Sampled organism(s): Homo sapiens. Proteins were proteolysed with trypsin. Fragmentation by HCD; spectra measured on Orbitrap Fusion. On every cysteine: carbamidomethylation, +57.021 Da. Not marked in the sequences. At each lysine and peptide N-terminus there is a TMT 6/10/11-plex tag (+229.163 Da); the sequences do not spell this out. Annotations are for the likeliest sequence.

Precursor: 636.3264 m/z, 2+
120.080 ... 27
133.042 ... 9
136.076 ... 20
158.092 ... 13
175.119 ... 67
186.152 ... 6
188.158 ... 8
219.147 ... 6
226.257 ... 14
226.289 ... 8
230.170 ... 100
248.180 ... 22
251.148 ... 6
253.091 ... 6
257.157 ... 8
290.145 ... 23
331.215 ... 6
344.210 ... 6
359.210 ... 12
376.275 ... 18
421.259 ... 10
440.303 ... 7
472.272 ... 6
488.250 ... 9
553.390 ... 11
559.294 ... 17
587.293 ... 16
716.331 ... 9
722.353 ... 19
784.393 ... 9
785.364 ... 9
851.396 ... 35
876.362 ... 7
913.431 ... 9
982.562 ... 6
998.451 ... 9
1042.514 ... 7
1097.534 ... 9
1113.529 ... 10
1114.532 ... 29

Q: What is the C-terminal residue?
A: Arginine, i.e. R.

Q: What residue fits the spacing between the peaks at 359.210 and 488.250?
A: For a gap of 129.040, the match is glutamate (E), with residue mass 129.043.

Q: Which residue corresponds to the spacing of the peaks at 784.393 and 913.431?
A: gap=129.038; residue=glutamate (E); residue mass=129.043

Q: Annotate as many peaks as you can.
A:
ion	m/z
tag ion	230.170
y1	175.119
b5	851.396
Imm-F	120.080
Imm-Y	136.076
b4	722.353
b3	559.294
y1-NH3	158.092
b1	359.210
y3	421.259
y6	784.393
b2	488.250
y7	913.431
b7	1097.534
b6	998.451
y2-NH3	257.157
a1	331.215

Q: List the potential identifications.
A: EEAYEFVR (99%)

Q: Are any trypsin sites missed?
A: Zero.

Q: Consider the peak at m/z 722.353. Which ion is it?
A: m/z 722.353 is due to b4, that is, the first 4 residues (EEAY), charge 1+.

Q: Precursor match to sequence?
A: A theoretical m/z of 636.3271 puts the error at -1.1 ppm.

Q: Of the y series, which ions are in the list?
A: y1, y3, y6 and y7.